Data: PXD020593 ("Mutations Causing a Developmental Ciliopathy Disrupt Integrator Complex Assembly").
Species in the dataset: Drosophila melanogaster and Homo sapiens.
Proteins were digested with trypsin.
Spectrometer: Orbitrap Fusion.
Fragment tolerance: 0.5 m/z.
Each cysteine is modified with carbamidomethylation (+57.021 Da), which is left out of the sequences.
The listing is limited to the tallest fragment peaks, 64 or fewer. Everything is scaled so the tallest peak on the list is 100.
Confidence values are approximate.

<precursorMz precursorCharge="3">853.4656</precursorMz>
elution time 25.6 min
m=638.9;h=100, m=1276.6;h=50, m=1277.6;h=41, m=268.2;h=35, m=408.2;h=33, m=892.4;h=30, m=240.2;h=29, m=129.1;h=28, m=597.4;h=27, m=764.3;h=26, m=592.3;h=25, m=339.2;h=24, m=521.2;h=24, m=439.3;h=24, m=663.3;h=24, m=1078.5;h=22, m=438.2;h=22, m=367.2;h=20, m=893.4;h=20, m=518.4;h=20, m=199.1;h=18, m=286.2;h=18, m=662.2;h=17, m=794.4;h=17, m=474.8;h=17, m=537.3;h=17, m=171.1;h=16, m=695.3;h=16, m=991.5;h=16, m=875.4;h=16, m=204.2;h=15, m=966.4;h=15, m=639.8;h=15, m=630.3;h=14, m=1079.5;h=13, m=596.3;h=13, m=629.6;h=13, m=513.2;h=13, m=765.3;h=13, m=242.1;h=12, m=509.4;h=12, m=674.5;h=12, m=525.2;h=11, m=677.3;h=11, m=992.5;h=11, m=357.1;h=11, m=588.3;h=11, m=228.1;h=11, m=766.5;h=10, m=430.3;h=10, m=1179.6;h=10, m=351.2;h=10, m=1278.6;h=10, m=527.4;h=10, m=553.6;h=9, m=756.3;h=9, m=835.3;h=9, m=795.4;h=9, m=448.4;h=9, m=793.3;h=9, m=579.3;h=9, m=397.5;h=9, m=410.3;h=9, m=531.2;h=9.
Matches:
1) EKPAVAVVTASASAPTSVQTAALGFGK	0.99
Modified residues: none | Formula: C113H188N30O37 | Calculated mass: 2557.3752 Da | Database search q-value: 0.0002 | From protein: E3 SUMO-protein ligase RanBP2 (Nup358, A0A0B4K7J2) | Protein positions: 1850-1876 | Species: Drosophila melanogaster | Observed mass: 2557.375 Da
Fragment matches:
ion	m/z
y13^2	638.9
y13	1276.6
y13 isotope	1277.6
y4	408.2
y9	892.4
b13-H2O^2	597.4
y8	764.3
y6	592.3
y5	521.2
y7	663.3
y11	1078.5
y9 isotope	893.4
b8	794.4
b7	695.3
y10	991.5
y9-NH3	875.4
y2	204.2
b10	966.4
y11 isotope	1079.5
b6	596.3
y8 isotope	765.3
y14^2	674.5
b5	525.2
b7-H2O	677.3
y10 isotope	992.5
y12	1179.6
y3	351.2
b11^2	527.4
b8 isotope	795.4
b9^2	448.4